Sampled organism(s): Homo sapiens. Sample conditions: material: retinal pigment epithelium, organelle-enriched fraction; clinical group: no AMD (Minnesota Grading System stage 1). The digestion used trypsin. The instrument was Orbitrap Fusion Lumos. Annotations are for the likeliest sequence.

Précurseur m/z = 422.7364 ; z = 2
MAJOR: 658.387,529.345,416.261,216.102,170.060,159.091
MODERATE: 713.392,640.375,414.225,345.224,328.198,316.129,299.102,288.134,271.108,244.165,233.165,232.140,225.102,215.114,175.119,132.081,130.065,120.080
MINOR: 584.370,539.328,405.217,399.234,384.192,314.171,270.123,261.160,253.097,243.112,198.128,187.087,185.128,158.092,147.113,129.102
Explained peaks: 158.09: y1-NH3, 159.09: immonium W, 175.12: y1, 185.13: internal LA, 215.11: y2-NH3, 232.14: y2, 288.13: a2, 314.17: internal ELA, 316.13: b2, 328.20: y3-NH3, 345.22: y3, 399.23: y4-NH3, 414.23: prec-NH3²⁺, 416.26: y4, 529.35: y5, 640.38: y6-H2O, 658.39: y6
Suggested sequence: WELALGR
Confidence: secure, 99%
Modifications: none; Formula: C39H61N11O10; Monoisotopic mass: 843.4603 Da; Precursor mass error: -2.4 ppm; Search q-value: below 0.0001; From protein: Apolipoprotein E (APOE, P02649); Neutral mass: 843.458 Da